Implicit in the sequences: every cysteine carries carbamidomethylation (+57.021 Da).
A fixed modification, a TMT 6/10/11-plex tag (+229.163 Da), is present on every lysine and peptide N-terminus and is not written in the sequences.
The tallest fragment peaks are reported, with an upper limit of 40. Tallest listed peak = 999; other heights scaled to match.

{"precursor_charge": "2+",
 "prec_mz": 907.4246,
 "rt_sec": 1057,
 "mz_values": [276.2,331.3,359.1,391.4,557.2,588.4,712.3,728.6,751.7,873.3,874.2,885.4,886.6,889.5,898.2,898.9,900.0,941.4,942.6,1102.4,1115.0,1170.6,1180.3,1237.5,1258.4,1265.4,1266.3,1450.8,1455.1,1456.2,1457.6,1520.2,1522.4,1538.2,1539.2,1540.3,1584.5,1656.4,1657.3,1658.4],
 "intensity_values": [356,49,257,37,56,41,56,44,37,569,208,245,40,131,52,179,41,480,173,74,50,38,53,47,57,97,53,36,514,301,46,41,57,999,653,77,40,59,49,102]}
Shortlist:
1. EPTSNDTQYSADTR (99%)
Mods: only the fixed ones | Molecular formula: C71[13C]4H117N20[15N]O31 | Monoisotopic mass: 1812.8329 Da | Share of listed intensity explained: 40% | Cleavages seen: 7 of 13 | Neutral mass: 1812.835 Da | Residues the ladder does not order: P2-T3, N5-D6, T7-Q8, S10-D12, T13-R14
Matched peaks: 276.2 -> y2 +TR, 712.3 -> y6, 941.4 -> y8 +TQ, 1170.6 -> y10 +ND, 359.1 -> b1 +E, 557.2 -> b3 +PT, 873.3 -> b6 +SND, 1102.4 -> b8 +TQ, 1265.4 -> b9 +Y, 331.3 -> a1, 1237.5 -> a9, 898.2 -> parent-H2O++, 874.2 -> b6 13C, 942.6 -> y8 13C, 1266.3 -> b9 13C

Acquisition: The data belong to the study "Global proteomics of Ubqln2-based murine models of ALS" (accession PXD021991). Organisms in this study: Homo sapiens and Mus musculus. The sample: material: hippocampus; tmt channels: Ubqln2 knockout and wild type littermates mixed; method: TMT10-plex SPS-MS3, Orbitrap Fusion; fraction: 4. The sample was digested using trypsin. Fragmentation by CID. MS2 resolution: low (0.5 m/z tolerance).